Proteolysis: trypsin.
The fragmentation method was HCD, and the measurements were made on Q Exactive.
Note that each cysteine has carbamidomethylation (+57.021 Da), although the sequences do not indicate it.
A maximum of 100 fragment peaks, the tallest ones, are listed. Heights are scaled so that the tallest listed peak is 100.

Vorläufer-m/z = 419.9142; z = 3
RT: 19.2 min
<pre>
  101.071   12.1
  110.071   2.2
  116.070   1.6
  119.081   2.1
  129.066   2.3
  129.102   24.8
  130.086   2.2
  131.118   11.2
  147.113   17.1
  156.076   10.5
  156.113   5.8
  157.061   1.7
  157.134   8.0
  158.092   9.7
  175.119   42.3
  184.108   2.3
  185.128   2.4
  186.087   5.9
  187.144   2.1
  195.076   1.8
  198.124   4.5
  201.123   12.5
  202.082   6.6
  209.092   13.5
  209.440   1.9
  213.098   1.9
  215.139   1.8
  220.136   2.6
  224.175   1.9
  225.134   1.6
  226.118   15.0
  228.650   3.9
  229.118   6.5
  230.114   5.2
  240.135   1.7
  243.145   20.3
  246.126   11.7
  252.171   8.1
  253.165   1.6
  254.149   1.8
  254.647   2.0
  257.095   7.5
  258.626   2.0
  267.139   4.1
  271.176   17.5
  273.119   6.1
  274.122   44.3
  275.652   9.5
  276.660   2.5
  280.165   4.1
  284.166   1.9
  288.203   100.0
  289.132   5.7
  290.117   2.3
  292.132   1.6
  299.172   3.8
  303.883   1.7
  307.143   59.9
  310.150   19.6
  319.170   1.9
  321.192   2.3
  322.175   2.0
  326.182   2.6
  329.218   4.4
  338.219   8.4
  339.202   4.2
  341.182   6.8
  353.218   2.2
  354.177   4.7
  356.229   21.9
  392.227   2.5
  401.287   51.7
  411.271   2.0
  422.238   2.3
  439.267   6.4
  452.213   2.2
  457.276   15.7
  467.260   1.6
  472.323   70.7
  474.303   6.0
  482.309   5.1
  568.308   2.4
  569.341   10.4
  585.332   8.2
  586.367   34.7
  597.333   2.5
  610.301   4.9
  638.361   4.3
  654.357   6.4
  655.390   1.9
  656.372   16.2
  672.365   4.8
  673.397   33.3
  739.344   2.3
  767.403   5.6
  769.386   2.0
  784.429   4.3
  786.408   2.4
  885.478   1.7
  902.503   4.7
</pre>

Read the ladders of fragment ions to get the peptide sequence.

Taking the precursor at m/z 419.9142 with its charge of 3+, we get a neutral mass of 1256.721 Da.

With water plus a proton (19.018) as the starting point, the y ladder from the C-terminus reads:
y1 175.119: +156.101 = R
y2 288.203: +113.084 = L/I
y3 401.287: +113.084 = L/I
y4 472.323: +71.036 = A
y5 586.367: +114.044 = N
y6 673.397: +87.030 = S
y8 902.503: +229.106 = a gap (could be Q + T, in either order)
Last y -> MH+ (whole peptide): 355.23 = an unread stretch

b series, reading in from the N-terminus, initial value a proton (1.007):
b2 243.145: +242.138 = a gap (could be E + L/I, or K + N, in either order)
b3 356.229: +113.084 = L/I
b4 457.276: +101.047 = T
b5 585.332: +128.056 = Q
b6 672.365: +87.033 = S
b7 786.408: +114.043 = N

Putting the steps together: [242.138 Da]LTQSNALLR. This is not a full sequence. L stands for leucine or isoleucine, which have the same mass.

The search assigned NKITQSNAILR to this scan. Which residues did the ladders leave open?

- NK: calculated 242.138, observed 242.138
Total: 1256.720 Da calculated, 1256.721 Da from the precursor.

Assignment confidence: 0.99
Fragment ions:
101.071: immonium Q
157.134: internal AI-CO
158.092: y1-NH3
175.119: y1
185.128: internal AI
186.087: internal NA
187.144: internal IT-CO
202.082: internal SN
215.139: internal IT
220.136: b4-H2O^2
225.134: b2-H2O
226.118: b2-NH3
230.114: internal TQ
243.145: b2
271.176: y2-NH3
273.119: internal SNA
284.166: b5-H2O^2
288.203: y2
299.172: internal NAI
338.219: b3-H2O
339.202: b3-NH3
356.229: b3
392.227: y7-H2O^2
401.287: y3
439.267: b4-H2O
457.276: b4
472.323: y4
568.308: b5-NH3
569.341: y5-NH3
585.332: b5
586.367: y5
654.357: b6-H2O
655.390: y6-H2O
656.372: y6-NH3
672.365: b6
673.397: y6
769.386: b7-NH3
784.429: y7-NH3
786.408: b7
885.478: y8-NH3
902.503: y8